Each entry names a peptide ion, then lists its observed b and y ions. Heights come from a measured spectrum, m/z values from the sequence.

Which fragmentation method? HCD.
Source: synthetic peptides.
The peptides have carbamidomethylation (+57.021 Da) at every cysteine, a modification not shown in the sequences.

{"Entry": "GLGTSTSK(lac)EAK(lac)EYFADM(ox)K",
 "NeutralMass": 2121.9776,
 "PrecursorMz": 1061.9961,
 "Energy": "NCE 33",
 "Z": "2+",
 "ms2": [[147.113,1709,"y1"],[171.113,917,"b2"],[228.134,1763,"b3"],[329.182,1490,"b4"],[480.212,952,"y4"],[804.410,8442,"b8"],[915.426,840,"b16²⁺"],[933.452,5844,"b9"],[1004.490,9999,"b10"]]}

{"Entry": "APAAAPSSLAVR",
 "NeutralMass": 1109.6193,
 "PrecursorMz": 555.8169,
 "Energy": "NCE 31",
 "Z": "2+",
 "ms2": [[169.097,2357,"b2"],[175.119,5165,"y1"],[240.134,3440,"b3"],[274.187,225,"y2"],[311.171,3869,"b4"],[345.224,607,"y3"],[365.216,1344,"y7²⁺"],[382.208,2198,"b5"],[458.309,169,"y4"],[479.261,41,"b6"],[520.298,454,"y11²⁺"],[545.341,41,"y5"],[632.373,1088,"y6"],[729.425,9999,"y7"],[800.462,1460,"y8"],[837.446,270,"b10"],[871.500,2666,"y9"],[942.537,1535,"y10"],[1039.589,74,"y11"]]}

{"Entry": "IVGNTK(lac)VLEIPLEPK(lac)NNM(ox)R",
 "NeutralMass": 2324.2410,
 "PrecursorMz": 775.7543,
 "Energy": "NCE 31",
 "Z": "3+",
 "ms2": [[175.119,4873,"y1"],[213.160,1734,"b2"],[270.181,210,"b3"],[392.732,348,"b7²⁺"],[424.208,6269,"y6²⁺"],[485.272,586,"b5"],[513.795,3061,"b9²⁺"],[550.240,1388,"y4"],[593.798,4101,"y9²⁺"],[650.340,2213,"y10²⁺"],[675.406,742,"b12²⁺"],[685.388,1601,"b6"],[750.356,1695,"y5"],[771.403,726,"y12²⁺"],[847.409,9999,"y6"],[897.540,1059,"b8"],[976.452,2192,"y7"],[1002.554,583,"b17²⁺"],[1026.583,2368,"b9"],[1106.586,359,"y18²⁺"],[1139.667,1406,"b10"],[1186.589,6855,"y9"]]}

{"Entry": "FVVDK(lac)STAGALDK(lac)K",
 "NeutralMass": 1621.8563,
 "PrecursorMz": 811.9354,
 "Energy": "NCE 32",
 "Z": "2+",
 "ms2": [[147.113,5663,"y1"],[247.144,9999,"b2"],[346.213,369,"b3"],[347.229,6669,"y2"],[461.239,956,"b4"],[462.256,2561,"y3"],[575.340,2058,"y4"],[581.311,120,"b11²⁺"],[581.819,265,"y10²⁺"],[639.333,104,"y11²⁺"],[646.377,496,"y5"],[661.356,427,"b5"],[688.867,39,"y12²⁺"],[703.398,4028,"y6"],[748.388,1316,"b6"],[774.436,2710,"y7"],[875.483,2749,"y8"],[920.472,56,"b8"],[962.515,4877,"y9"],[1162.631,1208,"y10"],[1277.658,2175,"y11"],[1376.727,1720,"y12"]]}

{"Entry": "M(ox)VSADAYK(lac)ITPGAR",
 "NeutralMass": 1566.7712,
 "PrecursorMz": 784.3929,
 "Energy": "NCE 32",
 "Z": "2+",
 "ms2": [[175.119,9999,"y1"],[246.156,367,"y2"],[247.111,2033,"b2"],[303.178,534,"y3"],[334.143,1028,"b3"],[400.230,3195,"y4"],[405.180,175,"b4"],[489.274,43,"y8²⁺"],[501.278,2822,"y5"],[520.207,413,"b5"],[534.258,36,"b9²⁺"],[591.244,77,"b6"],[614.362,2256,"y6"],[697.337,331,"b13²⁺"],[754.308,574,"b7"],[814.478,901,"y7"],[954.424,128,"b8"],[977.541,522,"y8"],[1048.579,1485,"y9"],[1067.508,101,"b9"],[1163.605,359,"y10"],[1234.643,370,"y11"],[1321.675,1816,"y12"]]}

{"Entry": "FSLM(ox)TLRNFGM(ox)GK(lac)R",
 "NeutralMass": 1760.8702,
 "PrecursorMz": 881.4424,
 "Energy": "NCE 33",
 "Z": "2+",
 "ms2": [[175.119,3894,"y1"],[235.108,409,"b2"],[348.192,9999,"b3"],[375.235,1983,"y2"],[563.789,427,"b9²⁺"],[709.359,690,"b6"],[865.460,844,"b7"],[1126.571,7734,"b9"],[1166.610,7099,"y9"]]}

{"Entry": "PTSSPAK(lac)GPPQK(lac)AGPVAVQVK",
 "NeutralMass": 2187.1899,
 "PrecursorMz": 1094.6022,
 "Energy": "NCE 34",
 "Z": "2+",
 "ms2": [[147.113,1476,"y1"],[199.108,1865,"b2"],[246.181,1183,"y2"],[373.172,2239,"b4"],[374.240,2385,"y3"],[473.308,2361,"y4"],[544.345,2903,"y5"],[695.906,3552,"y13²⁺"],[740.466,2210,"y7"],[741.378,2145,"b7"],[797.488,4082,"y8"],[868.525,5078,"y9"],[1293.753,2379,"y12"],[1390.805,7826,"y13"],[1447.827,9999,"y14"]]}

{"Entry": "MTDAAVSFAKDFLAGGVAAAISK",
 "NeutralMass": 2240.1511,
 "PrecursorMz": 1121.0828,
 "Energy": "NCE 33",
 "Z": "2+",
 "ms2": [[147.113,1421,"y1"],[234.145,7543,"y2"],[347.229,3957,"y3"],[418.266,4663,"y4"],[489.303,3818,"y5"],[560.340,5820,"y6"],[569.266,9433,"b11²⁺"],[659.409,719,"y7"],[716.430,2627,"y8"],[773.452,9999,"y9"],[844.489,7577,"y10"],[957.573,2507,"y11"],[1104.641,3278,"y12"],[1219.668,4672,"y13"]]}

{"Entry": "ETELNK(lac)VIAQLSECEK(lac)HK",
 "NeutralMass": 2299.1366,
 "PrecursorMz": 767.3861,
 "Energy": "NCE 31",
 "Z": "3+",
 "ms2": [[147.113,9999,"y1"],[284.172,2812,"y2"],[307.169,577,"y4²⁺"],[360.140,5273,"b3"],[451.705,473,"y6²⁺"],[535.790,2385,"b9²⁺"],[587.267,2156,"b5"],[613.330,1505,"y4"],[656.361,561,"b11²⁺"],[757.388,846,"y12²⁺"],[971.009,1346,"y15²⁺"],[999.536,271,"b8"],[1070.573,312,"b9"]]}

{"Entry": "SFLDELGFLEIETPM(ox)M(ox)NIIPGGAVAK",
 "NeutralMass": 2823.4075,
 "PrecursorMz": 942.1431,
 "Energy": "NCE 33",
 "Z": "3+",
 "ms2": [[147.113,657,"y1"],[218.150,895,"y2"],[235.108,1514,"b2"],[300.179,96,"y7²⁺"],[317.218,508,"y3"],[348.192,493,"b3"],[388.255,141,"y4"],[445.277,170,"y5"],[463.219,593,"b4"],[502.298,466,"y6"],[592.261,568,"b5"],[599.351,9999,"y7"],[617.320,154,"y12²⁺"],[665.846,2108,"y13²⁺"],[705.345,348,"b6"],[712.435,3022,"y8"],[716.370,421,"y14²⁺"],[762.367,170,"b7"],[825.519,532,"y9"],[909.435,382,"b8"],[939.562,556,"y10"],[1022.519,212,"b9"],[1060.542,113,"y20²⁺"],[1086.598,400,"y11"],[1151.562,273,"b10"],[1233.633,184,"y12"],[1264.646,128,"b11"],[1330.686,676,"y13"],[1431.733,208,"y14"],[1560.776,91,"y15"]]}